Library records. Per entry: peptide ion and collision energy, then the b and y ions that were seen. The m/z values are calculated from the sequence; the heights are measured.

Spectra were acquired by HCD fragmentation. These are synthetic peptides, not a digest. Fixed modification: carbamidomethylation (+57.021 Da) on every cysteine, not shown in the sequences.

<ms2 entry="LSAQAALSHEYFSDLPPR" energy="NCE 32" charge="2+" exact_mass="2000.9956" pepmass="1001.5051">
<masses>175.119 201.123 272.172 369.224 471.256 482.309 542.293 801.899 831.436 901.447 944.963 994.499 1008.511 1123.542 1260.601 1347.633 1460.717 1520.702 1531.754 1602.791</masses>
<heights>0.17 0.11 0.10 0.47 0.12 1.00 0.10 0.10 0.14 0.14 0.10 0.30 0.10 0.30 0.36 0.83 0.32 0.17 0.32 0.27</heights>
<annotation>"y1" "b2" "y2" "y3" "b5" "y4" "b6" "y14++" "y7" "y16++" "y17++" "y8" "b10" "y9" "y10" "y11" "y12" "b14" "y13" "y14"</annotation>
</ms2>

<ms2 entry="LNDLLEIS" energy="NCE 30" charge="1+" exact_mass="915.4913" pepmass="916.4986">
<masses>219.134 228.134 343.161 456.245 569.329 698.372</masses>
<heights>0.04 0.10 1.00 0.50 0.15 0.17</heights>
<annotation>"y2" "b2" "b3" "b4" "b5" "b6"</annotation>
</ms2>

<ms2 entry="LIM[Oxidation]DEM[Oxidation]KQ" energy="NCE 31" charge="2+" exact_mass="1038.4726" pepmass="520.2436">
<masses>147.076 227.175 275.171 374.211 407.159 422.207 463.702 489.238 551.249 618.280 666.276 813.312 926.396</masses>
<heights>0.17 0.37 0.16 0.10 0.11 0.15 0.14 0.05 0.07 0.03 0.32 1.00 0.12</heights>
<annotation>"y1" "b2" "y2" "b3" "y6++" "y3" "y7++" "b4" "y4" "b5" "y5" "y6" "y7"</annotation>
</ms2>

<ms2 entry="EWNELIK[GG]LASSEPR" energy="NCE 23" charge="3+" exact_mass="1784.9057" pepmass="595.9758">
<masses>272.172 288.143 316.129 401.214 488.246 501.272 557.814 575.278 614.356 646.315 672.299 678.878 735.899 759.400 785.383 1027.521</masses>
<heights>0.15 0.12 0.05 0.05 0.35 0.36 0.21 1.00 0.09 0.75 0.08 0.08 0.41 0.21 0.16 0.08</heights>
<annotation>"y2" "y5++" "b2" "y3" "y4" "y8++" "y9++" "y5" "y10++" "y6" "b5" "y11++" "y12++" "y7" "b6" "b7"</annotation>
</ms2>

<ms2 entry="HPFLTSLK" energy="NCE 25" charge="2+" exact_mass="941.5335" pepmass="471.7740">
<masses>147.113 235.119 260.197 347.229 403.245 448.277 561.361 683.351 708.429 796.435 805.482</masses>
<heights>0.20 0.33 0.04 0.04 0.76 0.05 0.09 0.05 0.27 0.07 1.00</heights>
<annotation>"y1" "b2" "y2" "y3" "y7++" "y4" "y5" "b6" "y6" "b7" "y7"</annotation>
</ms2>

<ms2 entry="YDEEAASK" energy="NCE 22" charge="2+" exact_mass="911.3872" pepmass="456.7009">
<masses>147.113 234.145 279.098 305.182 376.219 408.140 505.262 537.183 608.220 634.304 749.331</masses>
<heights>0.03 0.09 0.62 0.07 0.13 0.08 0.19 0.03 0.02 1.00 0.84</heights>
<annotation>"y1" "y2" "b2" "y3" "y4" "b3" "y5" "b4" "b5" "y6" "y7"</annotation>
</ms2>

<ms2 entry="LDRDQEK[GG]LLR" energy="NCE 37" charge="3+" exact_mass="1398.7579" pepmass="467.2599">
<masses>175.119 229.118 288.203 385.219 401.287 500.246 586.331 628.305 643.425 643.844 757.348 772.468</masses>
<heights>0.76 0.09 0.62 0.13 1.00 0.49 0.15 0.23 0.14 0.80 0.33 0.14</heights>
<annotation>"y1" "b2" "y2" "b3" "y3" "b4" "y8++" "b5" "y4" "y9++" "b6" "y5"</annotation>
</ms2>

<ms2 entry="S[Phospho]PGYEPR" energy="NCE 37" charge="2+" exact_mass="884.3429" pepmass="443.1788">
<masses>175.119 265.058 272.172 359.680 401.214 564.278 621.299 718.352</masses>
<heights>0.48 0.04 0.88 0.13 0.20 1.00 0.64 0.11</heights>
<annotation>"y1" "b2" "y2" "y6++" "y3" "y4" "y5" "y6"</annotation>
</ms2>

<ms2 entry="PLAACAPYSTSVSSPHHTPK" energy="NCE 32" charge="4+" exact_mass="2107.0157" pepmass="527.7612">
<masses>147.113 211.144 244.166 282.181 345.213 353.218 358.696 393.204 402.212 445.728 482.272 495.262 508.920 513.249 538.778 584.286 589.302 619.331 622.293 632.818 681.339 714.349 716.384 762.876 803.416 844.402 890.448 989.516 1076.548 1264.628</masses>
<heights>0.31 0.15 0.44 0.25 0.16 0.25 0.06 0.05 0.06 0.18 0.12 0.15 0.51 0.63 0.36 1.00 0.33 0.11 0.05 0.66 0.11 0.34 0.22 0.45 0.12 0.07 0.38 0.09 0.10 0.04</heights>
<annotation>"y1" "b2" "y2" "b3" "y3" "b4" "y6++" "y11+++" "y7++" "y8++" "y4" "y9++" "y14+++" "b5" "y10++" "b6" "y11++" "y5" "b18+++" "y12++" "b7" "y13++" "y6" "y14++" "y7" "b8" "y8" "y9" "y10" "y12"</annotation>
</ms2>

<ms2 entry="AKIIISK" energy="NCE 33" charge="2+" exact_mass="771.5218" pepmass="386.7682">
<masses>147.113 200.139 234.145 313.223 347.229 351.250 426.307 460.313 539.392 573.397 701.492</masses>
<heights>0.34 0.34 1.00 0.17 0.58 0.10 0.06 0.38 0.01 0.51 0.04</heights>
<annotation>"y1" "b2" "y2" "b3" "y3" "y6++" "b4" "y4" "b5" "y5" "y6"</annotation>
</ms2>

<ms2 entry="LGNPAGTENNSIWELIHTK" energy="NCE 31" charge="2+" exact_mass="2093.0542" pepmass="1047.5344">
<masses>147.113 171.113 248.160 285.156 382.208 385.219 453.246 498.303 510.267 611.388 740.430 821.415 856.934 905.460 926.509 962.482 990.992 1039.594 1126.625 1168.559 1240.668 1354.711 1483.754 1584.802 1641.823 1712.860</masses>
<heights>0.07 0.09 0.27 0.41 0.11 1.00 0.11 0.34 0.09 0.27 0.20 0.07 0.07 0.75 0.43 0.07 0.05 0.16 0.16 0.05 0.18 0.25 0.18 0.18 0.36 0.09</heights>
<annotation>"y1" "b2" "y2" "b3" "b4" "y3" "b5" "y4" "b6" "y5" "y6" "y14++" "y15++" "y16++" "y7" "y17++" "y18++" "y8" "y9" "b12" "y10" "y11" "y12" "y13" "y14" "y15"</annotation>
</ms2>